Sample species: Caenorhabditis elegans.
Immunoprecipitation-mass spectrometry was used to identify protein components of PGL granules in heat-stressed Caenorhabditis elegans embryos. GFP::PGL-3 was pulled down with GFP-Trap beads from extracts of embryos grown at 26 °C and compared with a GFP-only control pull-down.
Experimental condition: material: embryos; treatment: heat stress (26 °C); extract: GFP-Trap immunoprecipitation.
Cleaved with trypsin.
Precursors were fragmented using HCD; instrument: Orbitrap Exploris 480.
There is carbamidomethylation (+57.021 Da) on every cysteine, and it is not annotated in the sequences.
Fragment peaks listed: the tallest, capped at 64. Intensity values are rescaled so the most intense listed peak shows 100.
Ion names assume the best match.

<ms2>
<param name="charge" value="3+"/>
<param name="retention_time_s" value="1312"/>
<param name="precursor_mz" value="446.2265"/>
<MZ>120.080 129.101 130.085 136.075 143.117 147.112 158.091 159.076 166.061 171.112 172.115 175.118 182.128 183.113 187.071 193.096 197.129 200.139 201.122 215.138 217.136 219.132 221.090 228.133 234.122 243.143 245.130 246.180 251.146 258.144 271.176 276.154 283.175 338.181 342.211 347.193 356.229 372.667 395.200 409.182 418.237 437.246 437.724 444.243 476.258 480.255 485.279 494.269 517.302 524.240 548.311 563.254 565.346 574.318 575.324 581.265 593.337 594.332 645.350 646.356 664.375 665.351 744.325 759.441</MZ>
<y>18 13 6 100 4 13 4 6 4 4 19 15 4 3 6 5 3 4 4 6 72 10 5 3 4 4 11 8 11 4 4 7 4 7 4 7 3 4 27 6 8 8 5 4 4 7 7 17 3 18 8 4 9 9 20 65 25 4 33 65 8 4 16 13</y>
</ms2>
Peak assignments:
imm Y	136.075
y1-NH3	158.091
GE-CO internal	159.076
y1	175.118
GE internal	187.071
YG-CO internal	193.096
YG internal	221.090
b2	251.146
b3	338.181
y6^2	372.667
y3	395.200
b4	437.246
b5-H2O	476.258
b5	494.269
y4	524.240
y5-H2O	563.254
b6-H2O	575.324
y5	581.265
b6	593.337
y6	744.325
Candidate: IHSVGVYGEGYR
How sure: almost certain, 99%
Calculated monoisotopic mass: 1335.6571 Da
Precursor mass error: +0.4 ppm
Share of listed intensity explained: 45%
Precursor neutral mass: 1335.658 Da
Residues the ladder does not order: I1-H2, G10-Y11